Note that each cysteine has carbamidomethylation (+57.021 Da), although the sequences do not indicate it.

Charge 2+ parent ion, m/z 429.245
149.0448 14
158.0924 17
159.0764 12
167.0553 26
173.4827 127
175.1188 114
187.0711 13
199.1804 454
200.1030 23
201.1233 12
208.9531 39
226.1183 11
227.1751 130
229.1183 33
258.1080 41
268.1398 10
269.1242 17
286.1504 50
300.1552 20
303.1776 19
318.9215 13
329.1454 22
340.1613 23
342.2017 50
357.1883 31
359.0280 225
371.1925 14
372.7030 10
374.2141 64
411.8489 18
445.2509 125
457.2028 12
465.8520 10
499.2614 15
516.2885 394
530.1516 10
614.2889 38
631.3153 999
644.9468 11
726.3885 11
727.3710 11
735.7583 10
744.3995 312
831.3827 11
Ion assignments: 175.1188 [y1 +R], 303.1776 [y2 +Q], 374.2141 [y3 +A], 445.2509 [y4 +A], 516.2885 [y5 +A], 631.3153 [y6 +D], 744.3995 [y7 +L], 372.7030 [y7++], 227.1751 [b2 +IL], 342.2017 [b3 +D], 158.0924 [y1-NH3], 286.1504 [y2-NH3], 357.1883 [y3-NH3], 499.2614 [y5-NH3], 614.2889 [y6-NH3], 726.3885 [y7-H2O], 727.3710 [y7-NH3], 199.1804 [a2], 159.0764 [int. DA-CO], 187.0711 [int. DA], 200.1030 [int. AQ], 201.1233 [int. LD-CO], 229.1183 [int. LD], 258.1080 [int. DAA], 300.1552 [int. LDA], 329.1454 [int. DAAA], 371.1925 [int. LDAA]
Proposed sequence: ILDAAAQR
Est. probability: 0.99
Mods: none
Intensity explained: 84%
From protein: beta-ketoacyl-[acyl-carrier-protein] synthase III (CHLRE_04g216950v5, A0A2K3DTB8)
Organism: Chlamydomonas reinhardtii
Order not shown by the fragments: none

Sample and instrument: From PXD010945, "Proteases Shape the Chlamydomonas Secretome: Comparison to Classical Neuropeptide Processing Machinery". Organism(s): Chlamydomonas reinhardtii. Sample details: material: soluble secretome of mating gametes; extract: SDS-PAGE gel slice, tryptic digest. Proteins were proteolysed with trypsin. Measured on Orbitrap Fusion (HCD).